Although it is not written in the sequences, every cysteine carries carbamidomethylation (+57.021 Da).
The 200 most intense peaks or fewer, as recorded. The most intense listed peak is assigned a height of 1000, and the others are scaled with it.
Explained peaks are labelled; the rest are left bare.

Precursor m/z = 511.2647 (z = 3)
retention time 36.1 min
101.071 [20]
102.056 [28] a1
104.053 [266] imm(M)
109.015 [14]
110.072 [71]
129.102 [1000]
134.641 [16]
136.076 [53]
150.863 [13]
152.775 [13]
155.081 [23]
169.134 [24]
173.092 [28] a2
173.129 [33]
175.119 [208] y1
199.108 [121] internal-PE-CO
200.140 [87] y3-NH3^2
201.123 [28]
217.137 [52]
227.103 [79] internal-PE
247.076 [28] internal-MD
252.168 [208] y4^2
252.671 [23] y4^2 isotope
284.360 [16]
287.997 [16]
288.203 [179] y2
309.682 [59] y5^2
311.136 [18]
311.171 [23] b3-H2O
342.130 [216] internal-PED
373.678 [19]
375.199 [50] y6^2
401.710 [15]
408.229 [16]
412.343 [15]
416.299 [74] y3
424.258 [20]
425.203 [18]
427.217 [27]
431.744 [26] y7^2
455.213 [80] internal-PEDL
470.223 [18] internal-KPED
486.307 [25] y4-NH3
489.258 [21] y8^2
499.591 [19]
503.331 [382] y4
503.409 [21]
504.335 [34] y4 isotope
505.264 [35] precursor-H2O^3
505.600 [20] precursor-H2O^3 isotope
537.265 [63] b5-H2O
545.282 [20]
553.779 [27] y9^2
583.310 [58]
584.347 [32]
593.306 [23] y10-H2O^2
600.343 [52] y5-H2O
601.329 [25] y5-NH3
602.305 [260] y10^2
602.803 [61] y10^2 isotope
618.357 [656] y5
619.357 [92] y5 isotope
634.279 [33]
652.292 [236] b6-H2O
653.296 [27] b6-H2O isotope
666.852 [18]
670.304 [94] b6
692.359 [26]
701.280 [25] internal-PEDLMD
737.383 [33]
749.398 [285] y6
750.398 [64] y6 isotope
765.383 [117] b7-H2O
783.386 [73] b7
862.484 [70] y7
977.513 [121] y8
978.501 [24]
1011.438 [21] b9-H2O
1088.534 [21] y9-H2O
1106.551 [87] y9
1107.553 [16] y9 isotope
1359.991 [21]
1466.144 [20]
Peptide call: EAKPEDLMDSKLR
Assignment confidence: very high, 99%
Formula: C64H110N18O23S; Monoisotopic mass: 1530.7712 Da; Mass error: +0.7 ppm; Matched intensity: 72%; Bonds covered: 10 of 12; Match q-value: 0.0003; From protein: Vesicle-associated membrane protein-associated protein B/C (VAPB, O95292); Residues whose order the peaks leave open: E1-K3

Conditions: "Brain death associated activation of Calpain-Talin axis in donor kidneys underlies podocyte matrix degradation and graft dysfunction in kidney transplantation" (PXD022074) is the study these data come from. Sampled organism(s): Homo sapiens. Sample conditions: run type: fraction series; material: kidney cortex biopsy, pooled; fraction: gel slice 18. Protease used: trypsin. Data were collected on Q Exactive HF.